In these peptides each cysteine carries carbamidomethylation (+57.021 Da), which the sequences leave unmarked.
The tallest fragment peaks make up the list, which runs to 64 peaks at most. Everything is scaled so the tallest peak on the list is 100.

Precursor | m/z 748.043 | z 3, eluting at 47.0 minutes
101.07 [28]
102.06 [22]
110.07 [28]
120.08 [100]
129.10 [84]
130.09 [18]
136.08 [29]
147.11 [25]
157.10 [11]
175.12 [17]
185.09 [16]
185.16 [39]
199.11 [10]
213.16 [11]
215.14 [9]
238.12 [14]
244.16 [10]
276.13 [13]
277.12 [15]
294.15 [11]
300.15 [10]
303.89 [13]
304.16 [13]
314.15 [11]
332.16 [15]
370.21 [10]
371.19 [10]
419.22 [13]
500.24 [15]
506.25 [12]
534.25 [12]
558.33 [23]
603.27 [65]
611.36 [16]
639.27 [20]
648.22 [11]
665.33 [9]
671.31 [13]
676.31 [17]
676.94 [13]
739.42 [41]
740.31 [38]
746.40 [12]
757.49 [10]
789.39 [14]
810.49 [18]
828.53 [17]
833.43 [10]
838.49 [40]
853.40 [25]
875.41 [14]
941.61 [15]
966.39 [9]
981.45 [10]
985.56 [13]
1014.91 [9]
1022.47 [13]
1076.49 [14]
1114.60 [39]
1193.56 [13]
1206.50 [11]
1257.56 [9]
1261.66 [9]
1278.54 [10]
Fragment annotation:
  147.11 y1
  294.15 y2
  639.27 y5
  740.31 y6
  853.40 y7
  981.45 y8
  1257.56 y10
  611.36 b5
  739.42 b6
  370.21 b6++
  838.49 b7
  985.56 b8
  1114.60 b9
  1261.66 b10
  129.10 y1-H2O
  130.09 y1-NH3
  277.12 y2-NH3
  676.31 y6-CH4SO
  789.39 y7-CH4SO
  1193.56 y10-CH4SO
  810.49 a7
  101.07 imm. Q
  102.06 imm. E
  120.08 imm. F
Possible identities:
1. IRQNVQVFEFQLTSEEM(+15.99)K [very high]
Modified residues: oxidation on M17
Cleavages seen: 11 of 17
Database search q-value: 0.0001
Measured neutral mass: 2241.107 Da
Stretches of unproven order: I1-V5, S14-E16

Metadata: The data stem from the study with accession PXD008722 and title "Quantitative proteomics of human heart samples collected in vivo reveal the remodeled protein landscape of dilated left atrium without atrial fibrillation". Sample origin: Homo sapiens. Sample details: material: right atrium biopsy; clinical group: mitral valve regurgitation; fraction: 10. Digestion was done with trypsin. Fragment spectra were generated by HCD and measured on Q Exactive.